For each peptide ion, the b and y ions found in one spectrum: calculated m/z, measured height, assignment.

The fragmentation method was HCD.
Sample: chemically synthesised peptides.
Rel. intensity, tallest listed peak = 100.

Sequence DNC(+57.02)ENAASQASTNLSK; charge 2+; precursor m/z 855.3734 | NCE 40
#1 147.113		33 "y1"
#2 230.077		91 "b2"
#3 234.145		100 "y2"
#4 347.229		44 "y3"
#5 390.108		55 "b3"
#6 461.272		61 "y4"
#7 519.150		13 "b4"
#8 562.320		45 "y5"
#9 596.302		7 "y12++"
#10 649.352		60 "y6"
#11 704.230		20 "b6"
#12 720.389		49 "y7"
#13 848.447		11 "y8"
#14 935.479		49 "y9"
#15 1006.516		30 "y10"
#16 1077.553		11 "y11"
#17 1191.596		10 "y12"

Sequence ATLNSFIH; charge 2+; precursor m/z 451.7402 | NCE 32
#1 156.077		100 "y1"
#2 173.092		30 "b2"
#3 269.161		39 "y2"
#4 365.698		2 "y6++"
#5 416.229		16 "y3"
#6 503.261		28 "y4"
#7 617.304		56 "y5"
#8 730.388		28 "y6"
#9 831.436		3 "y7"

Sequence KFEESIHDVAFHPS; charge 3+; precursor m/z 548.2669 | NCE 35
#1 106.050		28 "y1"
#2 203.103		100 "y2"
#3 276.171		2 "b2"
#4 340.162		7 "y3"
#5 405.213		3 "b3"
#6 436.219		3 "b7++"
#7 455.214		8 "y8++"
#8 487.230		2 "y4"
#9 493.733		16 "b8++"
#10 534.256		2 "b4"
#11 543.267		9 "b9++"
#12 555.272		1 "y10++"
#13 558.267		5 "y5"
#14 578.785		10 "b10++"
#15 619.794		2 "y11++"
#16 652.320		2 "b11++"
#17 657.336		4 "y6"
#18 684.315		3 "y12++"
#19 720.849		2 "b12++"
#20 734.372		6 "b6"
#21 757.849		5 "y13++"
#22 772.362		7 "y7"
#23 871.431		2 "b7"
#24 909.421		3 "y8"
#25 986.458		1 "b8"
#26 1085.526		1 "b9"
#27 1156.563		2 "b10"
#28 1303.632		4 "b11"

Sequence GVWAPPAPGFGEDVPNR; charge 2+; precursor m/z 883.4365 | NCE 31
#1 157.097		1 "b2"
#2 175.119		1 "y1"
#3 343.176		22 "b3"
#4 386.215		8 "y3"
#5 414.214		9 "b4"
#6 485.283		16 "y4"
#7 511.266		2 "b5"
#8 544.262		13 "y10++"
#9 579.781		2 "y11++"
#10 600.310		2 "y5"
#11 628.307		5 "y12++"
#12 676.833		100 "y13++"
#13 679.356		1 "b7"
#14 712.352		1 "y14++"
#15 786.374		3 "y7"
#16 933.442		2 "y8"
#17 990.464		3 "y9"
#18 1087.517		23 "y10"
#19 1158.554		6 "y11"
#20 1255.607		20 "y12"
#21 1352.659		66 "y13"
#22 1423.696		4 "y14"

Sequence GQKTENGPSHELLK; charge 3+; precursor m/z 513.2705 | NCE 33
#1 147.113		100 "y1"
#2 186.087		55 "b2"
#3 260.197		34 "y2"
#4 320.195		12 "y5++"
#5 373.281		19 "y3"
#6 412.237		38 "y7++"
#7 415.230		10 "b4"
#8 440.748		41 "y8++"
#9 450.215		4 "b9++"
#10 497.769		25 "y9++"
#11 502.324		17 "y4"
#12 518.744		5 "b10++"
#13 544.273		12 "b5"
#14 562.291		12 "y10++"
#15 583.265		47 "b11++"
#16 612.815		62 "y11++"
#17 639.382		28 "y5"
#18 639.807		33 "b12++"
#19 676.862		90 "y12++"
#20 696.349		15 "b13++"
#21 715.337		15 "b7"
#22 726.414		32 "y6"
#23 823.467		35 "y7"
#24 880.489		24 "y8"
#25 994.532		17 "y9"
#26 1123.574		6 "y10"
#27 1224.622		5 "y11"

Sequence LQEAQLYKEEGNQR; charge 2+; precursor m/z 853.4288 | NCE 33
#1 175.119		15 "y1"
#2 242.150		65 "b2"
#3 303.178		4 "y2"
#4 371.193		33 "b3"
#5 417.220		3 "y3"
#6 442.230		24 "b4"
#7 474.242		32 "y4"
#8 512.246		5 "y8++"
#9 568.788		5 "y9++"
#10 570.288		15 "b5"
#11 603.284		36 "y5"
#12 632.818		8 "y10++"
#13 668.336		28 "y11++"
#14 683.372		10 "b6"
#15 732.327		52 "y6"
#16 732.857		36 "y12++"
#17 796.887		16 "y13++"
#18 846.436		4 "b7"
#19 860.422		72 "y7"
#20 1023.485		100 "y8"
#21 1103.573		4 "b9"
#22 1136.569		59 "y9"
#23 1232.616		5 "b10"
#24 1264.628		37 "y10"
#25 1335.665		29 "y11"
#26 1464.708		35 "y12"

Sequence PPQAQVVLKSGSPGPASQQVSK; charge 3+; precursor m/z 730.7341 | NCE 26
#1 147.113		8 "y1"
#2 195.113		3 "b2"
#3 234.145		24 "y2"
#4 323.171		8 "b3"
#5 333.213		8 "y3"
#6 394.208		6 "b4"
#7 422.730		13 "y8++"
#8 461.272		6 "y4"
#9 481.295		2 "b9++"
#10 499.767		74 "y10++"
#11 522.267		9 "b5"
#12 524.811		13 "b10++"
#13 543.283		8 "y11++"
#14 553.322		8 "b11++"
#15 589.330		3 "y5"
#16 596.838		26 "b12++"
#17 615.310		5 "y13++"
#18 621.336		26 "b6"
#19 645.364		7 "b13++"
#20 673.875		14 "b14++"
#21 676.362		11 "y6"
#22 679.357		16 "y14++"
#23 720.404		54 "b7"
#24 722.401		2 "b15++"
#25 735.899		8 "y15++"
#26 747.400		2 "y7"
#27 757.920		13 "b16++"
#28 785.433		6 "y16++"
#29 801.436		6 "b17++"
#30 833.488		63 "b8"
#31 834.968		7 "y17++"
#32 844.452		22 "y8"
#33 865.465		6 "b18++"
#34 898.997		4 "y18++"
#35 901.474		23 "y9"
#36 929.495		15 "b19++"
#37 934.515		11 "y19++"
#38 961.583		12 "b9"
#39 979.029		16 "b20++"
#40 998.527		100 "y10"
#41 1022.545		5 "b21++"
#42 1047.071		11 "y21++"
#43 1048.615		2 "b10"
#44 1085.559		7 "y11"
#45 1105.636		3 "b11"
#46 1142.580		15 "y12"
#47 1192.668		19 "b12"
#48 1229.612		27 "y13"
#49 1357.707		3 "y14"
#50 1470.791		2 "y15"

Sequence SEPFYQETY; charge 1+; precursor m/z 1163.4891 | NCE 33
#1 182.081		42 "y1"
#2 217.082		36 "b2"
#3 283.129		35 "y2"
#4 314.135		54 "b3"
#5 412.171		10 "y3"
#6 461.203		52 "b4"
#7 540.230		39 "y4"
#8 624.266		48 "b5"
#9 703.293		16 "y5"
#10 752.325		16 "b6"
#11 881.368		11 "b7"
#12 947.415		100 "y7"

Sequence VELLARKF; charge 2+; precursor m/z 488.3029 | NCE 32
#1 166.086		4 "y1"
#2 229.118		70 "b2"
#3 294.181		3 "y2"
#4 317.705		4 "y5++"
#5 342.202		13 "b3"
#6 374.247		18 "y6++"
#7 438.769		12 "y7++"
#8 450.282		5 "y3"
#9 521.319		41 "y4"
#10 634.404		63 "y5"
#11 682.425		2 "b6"
#12 747.488		100 "y6"
#13 810.520		2 "b7"
#14 876.530		35 "y7"

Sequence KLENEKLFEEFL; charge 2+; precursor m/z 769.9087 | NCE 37
#1 132.102		46 "y1"
#2 242.186		23 "b2"
#3 279.170		100 "y2"
#4 371.229		49 "b3"
#5 485.272		17 "b4"
#6 501.785		11 "b8++"
#7 614.314		89 "b5"
#8 630.827		17 "b10++"
#9 742.409		54 "b6"
#10 855.493		37 "b7"
#11 1002.562		34 "b8"
#12 1131.604		31 "b9"
#13 1260.647		29 "b10"

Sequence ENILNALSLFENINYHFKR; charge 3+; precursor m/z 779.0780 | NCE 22
#1 175.119		3 "y1"
#2 244.093		17 "b2"
#3 357.177		14 "b3"
#4 470.261		5 "b4"
#5 684.346		5 "y10++"
#6 740.888		5 "y11++"
#7 750.405		3 "y5"
#8 784.404		36 "y12++"
#9 840.946		39 "y13++"
#10 876.465		56 "y14++"
#11 933.487		100 "y15++"
#12 990.029		73 "y16++"
#13 1046.571		20 "y17++"

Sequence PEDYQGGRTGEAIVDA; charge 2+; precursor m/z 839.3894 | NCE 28
#1 205.082		15 "y2"
#2 227.103		17 "b2"
#3 304.150		14 "y3"
#4 342.130		30 "b3"
#5 505.193		8 "b4"
#6 595.757		17 "b11++"
#7 631.276		100 "b12++"
#8 633.251		9 "b5"
#9 674.336		13 "y7"
#10 687.818		51 "b13++"
#11 737.352		19 "b14++"
#12 794.866		36 "b15++"
#13 903.396		5 "b8"
#14 1045.527		20 "y11"
#15 1173.586		9 "y12"
#16 1190.507		8 "b11"
#17 1261.544		14 "b12"
#18 1374.628		15 "b13"
#19 1451.676		7 "y14"

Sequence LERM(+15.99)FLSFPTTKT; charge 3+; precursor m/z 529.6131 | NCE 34
#1 120.066		16 "y1"
#2 243.134		3 "b2"
#3 248.160		23 "y2"
#4 273.639		5 "b4++"
#5 274.158		51 "y5++"
#6 347.173		7 "b5++"
#7 347.692		4 "y6++"
#8 349.208		22 "y3"
#9 399.235		5 "b3"
#10 403.715		3 "b6++"
#11 447.231		8 "b7++"
#12 450.256		19 "y4"
#13 546.270		10 "b4"
#14 547.309		100 "y5"
#15 672.853		1 "y11++"
#16 693.339		44 "b5"
#17 737.374		2 "y12++"
#18 781.409		25 "y7"
#19 806.423		12 "b6"
#20 893.455		26 "b7"
#21 1040.523		10 "b8"

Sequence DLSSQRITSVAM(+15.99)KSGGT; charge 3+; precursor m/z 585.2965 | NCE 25
#1 120.066		2 "y1"
#2 229.118		24 "b2"
#3 316.150		5 "b3"
#4 334.158		7 "y7++"
#5 344.175		3 "b6++"
#6 383.692		3 "y8++"
#7 400.717		2 "b7++"
#8 427.208		1 "y9++"
#9 449.235		4 "y5"
#10 451.241		4 "b8++"
#11 477.732		1 "y10++"
#12 494.757		3 "b9++"
#13 544.291		2 "b10++"
#14 596.271		9 "y6"
#15 612.324		3 "y12++"
#16 667.308		22 "y7"
#17 676.354		5 "y13++"
#18 687.342		3 "b6"
#19 719.870		20 "y14++"
#20 763.386		100 "y15++"
#21 766.376		4 "y8"
#22 789.401		2 "b15++"
#23 800.426		3 "b7"
#24 817.912		1 "b16++"
#25 853.408		7 "y9"
#26 901.474		3 "b8"
#27 954.456		3 "y10"
#28 988.506		5 "b9"
#29 1087.574		3 "b10"